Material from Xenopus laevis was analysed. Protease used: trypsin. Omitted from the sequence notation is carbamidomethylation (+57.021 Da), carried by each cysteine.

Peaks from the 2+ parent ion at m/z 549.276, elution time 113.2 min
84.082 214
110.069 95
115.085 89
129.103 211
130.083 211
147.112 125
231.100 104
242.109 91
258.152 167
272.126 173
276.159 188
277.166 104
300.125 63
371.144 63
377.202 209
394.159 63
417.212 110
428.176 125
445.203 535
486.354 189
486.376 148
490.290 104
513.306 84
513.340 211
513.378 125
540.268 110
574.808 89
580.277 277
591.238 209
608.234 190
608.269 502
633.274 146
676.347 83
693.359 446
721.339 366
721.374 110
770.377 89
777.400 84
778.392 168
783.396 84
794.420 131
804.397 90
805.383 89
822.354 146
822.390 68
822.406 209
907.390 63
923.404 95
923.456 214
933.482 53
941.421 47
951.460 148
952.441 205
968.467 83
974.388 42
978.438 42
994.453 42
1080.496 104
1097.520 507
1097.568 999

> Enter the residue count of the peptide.
It contains 8 residues.

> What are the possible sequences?
RCQYITEK (confidence 0.99)

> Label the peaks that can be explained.
84.082 K-NH3 immonium; 129.103 y1-H2O; 130.083 y1-NH3; 147.112 y1; 258.152 y2-H2O; 276.159 y2; 377.202 y3; 417.212 a3; 428.176 b3-NH3; 445.203 b3; 490.290 y4; 540.268 p-H2O²⁺; 591.238 b4-NH3; 608.269 b4; 693.359 a5; 721.339 b5; 804.397 b6-H2O; 805.383 b6-NH3; 822.390 b6; 923.404 y7-H2O; 941.421 y7; 951.460 b7

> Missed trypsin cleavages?
Yes, 1; the enzyme did not cut after R1.

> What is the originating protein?
Fructose-bisphosphate aldolase (aldoc.L, Q9PSX0), residues 201 to 208 (shared; other genes: 1).

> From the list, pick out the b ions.
b3, b4, b5, b6 and b7.